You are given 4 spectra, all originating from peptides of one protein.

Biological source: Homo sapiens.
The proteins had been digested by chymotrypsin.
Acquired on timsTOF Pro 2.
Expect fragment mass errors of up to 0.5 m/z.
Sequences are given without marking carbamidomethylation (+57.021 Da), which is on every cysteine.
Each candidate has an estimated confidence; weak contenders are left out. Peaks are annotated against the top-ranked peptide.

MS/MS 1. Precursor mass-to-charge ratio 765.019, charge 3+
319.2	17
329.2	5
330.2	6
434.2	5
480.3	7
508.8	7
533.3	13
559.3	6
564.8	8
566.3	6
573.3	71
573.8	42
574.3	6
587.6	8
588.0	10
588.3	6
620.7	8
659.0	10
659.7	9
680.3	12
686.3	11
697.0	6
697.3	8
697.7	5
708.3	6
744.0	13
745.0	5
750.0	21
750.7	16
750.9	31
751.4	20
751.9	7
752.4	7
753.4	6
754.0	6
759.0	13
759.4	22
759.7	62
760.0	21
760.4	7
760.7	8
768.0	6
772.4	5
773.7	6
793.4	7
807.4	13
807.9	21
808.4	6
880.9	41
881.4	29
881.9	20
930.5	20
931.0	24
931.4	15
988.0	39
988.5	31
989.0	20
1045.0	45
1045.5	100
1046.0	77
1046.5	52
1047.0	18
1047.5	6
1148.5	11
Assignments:
319.2,y2 +NW
434.2,y3 +D
533.3,y4 +V
680.3,y5 +M[Oxidation]
793.4,y6 +L
1148.5,y9 +PEE
330.2,b5²⁺
480.3,b8²⁺ +NGE
508.8,b9²⁺ +G
573.3,b10²⁺ +E
686.3,b12²⁺ +PE
750.9,b13²⁺ +E
807.4,b14²⁺ +L
880.9,b15²⁺ +M[Oxidation]
588.0,b15³⁺
930.5,b16²⁺ +V
988.0,b17²⁺ +D
1045.5,b18²⁺ +N
697.3,b18³⁺
759.4,parent-H2O³⁺
Call: RKLNFNGEGEPEELM[Oxidation]VDNW (confident, 99%)

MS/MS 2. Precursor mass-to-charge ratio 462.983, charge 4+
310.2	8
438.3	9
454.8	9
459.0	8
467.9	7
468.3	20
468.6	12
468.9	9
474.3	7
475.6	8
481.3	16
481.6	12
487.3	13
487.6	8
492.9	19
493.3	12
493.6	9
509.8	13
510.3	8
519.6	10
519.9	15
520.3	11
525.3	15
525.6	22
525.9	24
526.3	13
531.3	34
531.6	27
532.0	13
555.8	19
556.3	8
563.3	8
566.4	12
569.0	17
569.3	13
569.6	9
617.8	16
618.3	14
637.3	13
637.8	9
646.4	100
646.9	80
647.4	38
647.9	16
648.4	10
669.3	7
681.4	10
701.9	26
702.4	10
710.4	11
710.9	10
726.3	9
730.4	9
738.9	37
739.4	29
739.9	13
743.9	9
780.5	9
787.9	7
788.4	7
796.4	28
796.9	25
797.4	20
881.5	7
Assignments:
310.2,y2 +KY
438.3,y3 +K
566.4,y4 +K
681.4,y5 +D
780.5,y6 +V
881.5,y7 +T
509.8,y8²⁺ +H
617.8,y10²⁺ +SE
646.4,y11²⁺ +G
710.4,y12²⁺ +Q
474.3,y12³⁺
738.9,y13²⁺ +G
796.4,y14²⁺ +D
531.3,y14³⁺
702.4,b8
Call: GSLDGQGSEHTVDKKKY (confident, 99%)

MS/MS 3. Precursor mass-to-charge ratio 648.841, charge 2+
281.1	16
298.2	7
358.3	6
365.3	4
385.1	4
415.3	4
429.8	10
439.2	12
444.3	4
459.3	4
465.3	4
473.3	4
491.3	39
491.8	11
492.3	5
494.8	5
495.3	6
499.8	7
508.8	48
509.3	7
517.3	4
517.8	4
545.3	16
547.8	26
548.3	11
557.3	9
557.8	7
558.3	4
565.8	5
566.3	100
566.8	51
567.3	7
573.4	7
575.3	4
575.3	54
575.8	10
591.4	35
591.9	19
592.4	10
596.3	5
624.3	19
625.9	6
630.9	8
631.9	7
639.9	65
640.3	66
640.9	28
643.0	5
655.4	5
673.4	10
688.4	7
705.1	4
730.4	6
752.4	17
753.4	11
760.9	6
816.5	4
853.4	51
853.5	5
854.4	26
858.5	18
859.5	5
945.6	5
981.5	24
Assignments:
281.1,y2 +DF
439.2,y4 +SA
567.3,y5 +K
624.3,y6 +G
752.4,y7 +K
853.4,y8 +T
981.5,y9 +K
491.3,y9²⁺
547.8,y10²⁺ +I
591.4,y11²⁺ +S
444.3,b4
545.3,b5 +T
673.4,b6 +K
730.4,b7 +G
858.5,b8 +K
429.8,b8²⁺
945.6,b9 +S
508.8,b10²⁺ +A
566.3,b11²⁺ +D
298.2,b3-H2O
655.4,b6-H2O
517.3,a5
639.9,parent-H2O²⁺
859.5,b8 iso1
Call: DSIKTKGKSADF (confident, 99%)

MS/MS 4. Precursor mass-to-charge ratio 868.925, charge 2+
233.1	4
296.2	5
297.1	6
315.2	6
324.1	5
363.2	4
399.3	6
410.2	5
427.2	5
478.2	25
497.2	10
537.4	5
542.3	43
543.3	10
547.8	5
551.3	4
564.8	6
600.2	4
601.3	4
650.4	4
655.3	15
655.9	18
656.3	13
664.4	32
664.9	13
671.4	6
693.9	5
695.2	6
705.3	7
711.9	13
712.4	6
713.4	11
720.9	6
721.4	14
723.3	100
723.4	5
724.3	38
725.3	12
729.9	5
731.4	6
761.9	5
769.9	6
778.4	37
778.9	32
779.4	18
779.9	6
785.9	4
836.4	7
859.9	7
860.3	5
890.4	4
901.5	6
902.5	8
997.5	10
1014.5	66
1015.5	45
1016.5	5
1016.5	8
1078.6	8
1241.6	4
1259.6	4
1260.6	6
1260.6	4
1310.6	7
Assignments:
297.1,y2 +DY
410.2,y3 +L
497.2,y4 +S
723.3,y6 +PE
836.4,y7 +L
1259.6,y11
363.2,b3 +TNF
478.2,b4 +D
731.4,b6 +PR
901.5,b8 +GL
1014.5,b9 +L
664.4,b12²⁺ +PES
778.4,b14²⁺ +LD
705.3,y6-H2O
1241.6,y11-H2O
713.4,b6-H2O
997.5,b9-NH3
1310.6,b12-NH3
655.3,b12-H2O²⁺
711.9,b13-H2O²⁺
859.9,parent-H2O²⁺
1015.5,b9 iso1
Call: TNFDPRGLLPESLDY (confident, 99%)

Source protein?
Carbonic anhydrase 2 (CA2, P00918).

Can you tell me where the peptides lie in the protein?
GSLDGQGSEHTVDKKKY (98-114), DSIKTKGKSADF (164-175), TNFDPRGLLPESLDY (176-190), RKLNFNGEGEPEELMVDNW (226-244).

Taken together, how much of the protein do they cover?
63 out of 260 residues (24%).